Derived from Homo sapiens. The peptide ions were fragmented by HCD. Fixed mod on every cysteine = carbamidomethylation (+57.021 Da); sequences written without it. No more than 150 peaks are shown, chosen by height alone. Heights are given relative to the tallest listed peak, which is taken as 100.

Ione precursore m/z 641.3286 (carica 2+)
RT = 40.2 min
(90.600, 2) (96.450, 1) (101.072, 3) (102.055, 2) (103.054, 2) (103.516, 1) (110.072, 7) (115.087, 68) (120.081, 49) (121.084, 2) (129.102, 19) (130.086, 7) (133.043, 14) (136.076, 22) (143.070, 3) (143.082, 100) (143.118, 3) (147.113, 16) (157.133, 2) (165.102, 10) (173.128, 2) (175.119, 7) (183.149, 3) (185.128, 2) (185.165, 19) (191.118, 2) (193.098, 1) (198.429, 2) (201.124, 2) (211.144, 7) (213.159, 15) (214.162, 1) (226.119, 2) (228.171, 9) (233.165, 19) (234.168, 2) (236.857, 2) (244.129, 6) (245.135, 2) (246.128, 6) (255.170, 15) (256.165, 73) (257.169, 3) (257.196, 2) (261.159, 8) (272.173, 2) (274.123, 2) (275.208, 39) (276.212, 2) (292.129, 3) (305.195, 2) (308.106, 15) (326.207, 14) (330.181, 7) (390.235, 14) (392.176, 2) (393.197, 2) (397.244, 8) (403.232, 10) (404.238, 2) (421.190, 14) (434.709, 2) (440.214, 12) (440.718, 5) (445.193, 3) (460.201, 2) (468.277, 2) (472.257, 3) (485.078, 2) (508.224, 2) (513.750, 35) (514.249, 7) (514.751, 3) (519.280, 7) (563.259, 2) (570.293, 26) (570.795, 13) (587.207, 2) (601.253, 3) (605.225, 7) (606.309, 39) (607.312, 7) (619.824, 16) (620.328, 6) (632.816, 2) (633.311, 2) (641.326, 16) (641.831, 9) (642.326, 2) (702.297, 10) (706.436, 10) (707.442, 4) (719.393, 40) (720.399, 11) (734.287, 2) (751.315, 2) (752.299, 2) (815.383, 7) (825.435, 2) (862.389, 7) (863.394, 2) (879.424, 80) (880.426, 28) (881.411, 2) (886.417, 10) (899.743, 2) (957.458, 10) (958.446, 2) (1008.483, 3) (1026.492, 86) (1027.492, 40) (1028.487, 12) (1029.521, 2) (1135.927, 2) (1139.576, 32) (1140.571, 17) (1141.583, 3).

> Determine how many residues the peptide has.
10 residues in total.

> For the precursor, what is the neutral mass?
1280.643 Da = 2 × (m/z − 1.00728).

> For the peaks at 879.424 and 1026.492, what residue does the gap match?
The spacing comes out at 147.068. That corresponds to phenylalanine (F), residue mass 147.068.

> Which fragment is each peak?
147.113 (y1 +K); 275.208 (y2 +K); 390.235 (y3 +D); 519.280 (y4 +E); 606.309 (y5 +S); 719.393 (y6 +L); 879.424 (y7 +C); 440.214 (y7++); 1026.492 (y8 +F); 513.750 (y8++); 1139.576 (y9 +L); 570.293 (y9++); 143.082 (b1 +[+43.0058]-V); 256.165 (b2 +L); 403.232 (b3 +F); 563.259 (b4 +C); 129.102 (y1-H2O); 130.086 (y1-NH3); 257.196 (y2-H2O); 862.389 (y7-NH3); 1008.483 (y8-H2O); 115.087 (a1); 228.171 (a2); 632.816 (parent-NH3++); 641.326 (parent++); 173.128 (LS-CO internal); 201.124 (LS internal); 233.165 (LF-CO internal); 244.129 (DK internal); 246.128 (CL-CO internal); 261.159 (LF internal); 274.123 (CL internal); 308.106 (FC internal); 421.190 (LFC internal); 445.193 (LSED internal); 460.201 (SEDK internal); 508.224 (FCLS internal); 102.055 (immonium E); 120.081 (immonium F); 133.043 (immonium C(cam)); 121.084 (immonium F iso1); 234.168 (LF-CO internal iso1); 245.135 (DK internal iso1); 257.169 (b2 iso1); 276.212 (y2 iso1); 404.238 (b3 iso1); 440.718 (y7++ iso1); 514.249 (y8++ iso1); 514.751 (y8++ iso2); 570.795 (y9++ iso1); 607.312 (y5 iso1); 641.831 (parent++ iso1); 720.399 (y6 iso1); 863.394 (y7-NH3 iso1); 880.426 (y7 iso1); 1027.492 (y8 iso1); 1028.487 (y8 iso2); 1140.571 (y9 iso1); 1141.583 (y9 iso2)

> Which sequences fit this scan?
{"[+43.0058]-VLFCLSEDKK": "secure, 99%"}

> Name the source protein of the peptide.
Cofilin-1 (CFL1, P23528), residues 36 to 45.